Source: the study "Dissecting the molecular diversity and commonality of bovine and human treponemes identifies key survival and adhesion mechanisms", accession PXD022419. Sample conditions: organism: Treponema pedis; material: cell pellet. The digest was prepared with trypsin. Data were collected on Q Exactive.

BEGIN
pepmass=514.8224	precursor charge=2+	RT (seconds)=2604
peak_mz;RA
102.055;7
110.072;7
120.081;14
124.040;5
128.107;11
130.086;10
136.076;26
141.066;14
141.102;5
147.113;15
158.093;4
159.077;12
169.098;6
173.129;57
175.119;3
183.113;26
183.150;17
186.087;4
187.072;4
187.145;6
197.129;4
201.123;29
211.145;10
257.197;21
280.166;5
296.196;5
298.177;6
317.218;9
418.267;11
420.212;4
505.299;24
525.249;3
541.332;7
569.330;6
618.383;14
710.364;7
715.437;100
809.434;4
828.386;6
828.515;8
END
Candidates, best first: {"VTIPLSTGLK": "99%"}
Molecular formula: C47H85N11O14
Monoisotopic mass: 1027.6277 Da
Precursor error: +2.4 ppm
Backbone bonds with an ion: 7 of 9
From protein: HDOD domain-containing protein (TPE_2293, S5ZQ42)
Labelled peaks:
| m/z | ion |
|---|---|
| 715.437 | y7 |
| 173.129 | a2 |
| 201.123 | b2 |
| 183.113 | b2-H2O |
| 505.299 | y5 |
| 183.150 | internal-IP-CO |
| 147.113 | y1 |
| 618.383 | y6 |
| 141.066 | internal-TG-H2O |
| 159.077 | internal-TG |
| 418.267 | y4 |
| 211.145 | internal-IP |
| 130.086 | y1-NH3 |
| 317.218 | y3 |
| 828.515 | y8 |
| 569.330 | internal-PLSTGL |
| 298.177 | internal-PLS |
| 296.196 | b3-H2O |
| 280.166 | internal-PLS-H2O |